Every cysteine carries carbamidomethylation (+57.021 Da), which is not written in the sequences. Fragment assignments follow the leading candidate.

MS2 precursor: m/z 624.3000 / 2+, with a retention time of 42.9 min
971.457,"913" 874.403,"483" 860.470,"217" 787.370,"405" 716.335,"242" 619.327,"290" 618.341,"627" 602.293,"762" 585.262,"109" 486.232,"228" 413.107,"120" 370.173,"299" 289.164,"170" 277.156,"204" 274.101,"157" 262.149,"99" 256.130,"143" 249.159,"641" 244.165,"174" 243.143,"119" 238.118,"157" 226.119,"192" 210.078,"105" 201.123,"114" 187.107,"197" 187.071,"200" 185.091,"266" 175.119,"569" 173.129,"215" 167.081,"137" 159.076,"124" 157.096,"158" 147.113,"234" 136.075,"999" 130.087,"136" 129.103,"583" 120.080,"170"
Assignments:
175.119 y1
289.164 y2
602.293 y5
716.335 y6
787.370 y7
874.403 y8
971.457 y9
486.232 y9^2
277.156 b2
585.262 y5-NH3
249.159 a2
157.096 int PS-CO
159.076 int SA
167.081 int PS-H2O
185.091 int PS
238.118 int PSA-H2O
256.130 int PSA
370.173 int PSAN
136.075 imm(Y)
Suggested sequence: YLPSANPSENR
Conf.: 90%
Close rivals: n/a
Mods: none | Monoisotopic mass: 1246.5942 Da | Precursor error: -7.0 ppm | Matched intensity: 64% | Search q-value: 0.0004 | Taxon: Rattus norvegicus | Order taken from the database: Y1-L2, P7-E9

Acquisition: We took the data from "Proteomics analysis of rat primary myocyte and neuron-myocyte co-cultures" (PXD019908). Organism(s): Rattus norvegicus. Conditions of this sample: material: neonatal cardiomyocyte and sympathetic neuron co-culture cells; treatment: co-culture with sympathetic stellate neurons. Protease used: trypsin. MS instrument: Q Exactive.